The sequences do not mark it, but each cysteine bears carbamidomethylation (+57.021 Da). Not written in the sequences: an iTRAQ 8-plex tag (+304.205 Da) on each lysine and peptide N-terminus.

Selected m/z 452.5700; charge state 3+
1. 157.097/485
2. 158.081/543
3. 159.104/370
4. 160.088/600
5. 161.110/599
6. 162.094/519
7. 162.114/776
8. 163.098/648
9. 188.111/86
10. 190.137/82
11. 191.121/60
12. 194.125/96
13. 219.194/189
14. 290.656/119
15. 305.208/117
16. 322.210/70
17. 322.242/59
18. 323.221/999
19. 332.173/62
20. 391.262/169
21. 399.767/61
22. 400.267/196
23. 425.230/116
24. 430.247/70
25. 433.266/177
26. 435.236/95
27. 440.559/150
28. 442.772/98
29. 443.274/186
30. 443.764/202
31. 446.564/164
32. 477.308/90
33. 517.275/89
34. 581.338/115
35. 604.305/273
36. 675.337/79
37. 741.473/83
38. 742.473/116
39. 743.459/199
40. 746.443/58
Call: QM(+15.99)TASGIDGR, probability 90%
PTMs: oxidation on M2
Calculated mass: 1354.6818 Da
Matched intensity: 8%
Neutral mass: 1354.688 Da
Residues whose order the peaks leave open: M2-T3, G6-R10
Annotation:
1. 157.097/485 <none>
2. 158.081/543 <none>
3. 159.104/370 <none>
4. 160.088/600 <none>
5. 161.110/599 <none>
6. 162.094/519 <none>
7. 162.114/776 <none>
8. 163.098/648 <none>
9. 188.111/86 <none>
10. 190.137/82 <none>
11. 191.121/60 <none>
12. 194.125/96 <none>
13. 219.194/189 <none>
14. 290.656/119 <none>
15. 305.208/117 <none>
16. 322.210/70 <none>
17. 322.242/59 <none>
18. 323.221/999 <none>
19. 332.173/62 <none>
20. 391.262/169 <none>
21. 399.767/61 <none>
22. 400.267/196 <none>
23. 425.230/116 <none>
24. 430.247/70 <none>
25. 433.266/177 <b1>
26. 435.236/95 <none>
27. 440.559/150 <none>
28. 442.772/98 <none>
29. 443.274/186 <none>
30. 443.764/202 <none>
31. 446.564/164 <prec-H2O(3+)>
32. 477.308/90 <none>
33. 517.275/89 <y5>
34. 581.338/115 <none>
35. 604.305/273 <y6>
36. 675.337/79 <y7>
37. 741.473/83 <none>
38. 742.473/116 <none>
39. 743.459/199 <none>
40. 746.443/58 <none>

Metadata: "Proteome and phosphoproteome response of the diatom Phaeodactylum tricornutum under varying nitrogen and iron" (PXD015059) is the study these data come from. Taxonomy: Phaeodactylum tricornutum. Sample details: material: cells. For digestion, trypsin was used. Instrument = LTQ Orbitrap Velos.